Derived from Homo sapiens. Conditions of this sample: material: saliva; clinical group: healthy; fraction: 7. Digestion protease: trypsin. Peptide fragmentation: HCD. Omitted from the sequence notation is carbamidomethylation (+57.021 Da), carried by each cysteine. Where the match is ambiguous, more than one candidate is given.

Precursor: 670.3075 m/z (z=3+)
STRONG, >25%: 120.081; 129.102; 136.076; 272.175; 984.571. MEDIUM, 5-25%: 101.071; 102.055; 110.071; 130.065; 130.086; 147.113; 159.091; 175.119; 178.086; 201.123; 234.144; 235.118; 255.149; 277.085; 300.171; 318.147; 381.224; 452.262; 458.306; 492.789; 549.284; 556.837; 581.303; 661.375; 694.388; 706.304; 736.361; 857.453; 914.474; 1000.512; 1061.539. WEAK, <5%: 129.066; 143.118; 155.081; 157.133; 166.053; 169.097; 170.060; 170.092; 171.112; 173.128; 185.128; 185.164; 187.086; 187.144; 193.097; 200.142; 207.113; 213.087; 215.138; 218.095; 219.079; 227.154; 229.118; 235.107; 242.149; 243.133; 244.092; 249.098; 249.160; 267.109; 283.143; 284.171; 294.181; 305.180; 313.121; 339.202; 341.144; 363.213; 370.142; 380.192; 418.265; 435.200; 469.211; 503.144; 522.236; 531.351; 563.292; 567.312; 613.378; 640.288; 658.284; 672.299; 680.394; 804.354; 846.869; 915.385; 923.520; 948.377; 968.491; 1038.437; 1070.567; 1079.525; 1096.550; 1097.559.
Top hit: WIQDEM(ox)EFGYIEAPHK
Confidence in the match: confident
Alternative assignments: none in contention
Chemical formula: C92H129N21O28S
Monoisotopic mass: 2007.9037 Da
Precursor error: -1.5 ppm
Matched intensity: 48%
Protein match: Protein-arginine deiminase type-1 (PADI1, Q9ULC6)
Taxon: Homo sapiens
Residues whose order the peaks leave open: W1-I2, Q3-E5, M6-E7
Ions assigned:
101.071	imm Q
102.055	imm E
110.071	imm H
120.081	imm F
129.102	y1-H2O+
130.086	y1-NH3+
136.076	imm Y
147.113	y1+
159.091	imm W
272.175	a2+
284.171	y2+
300.171	b2+
363.213	y3-H2O+
381.224	y3+
435.200	internal EAPH
452.262	y4+
563.292	y5-H2O+
581.303	y5+
672.299	b5+
694.388	y6+
846.869	y14-NH3++
857.453	y7+
914.474	y8+
948.377	b7+
1061.539	y9+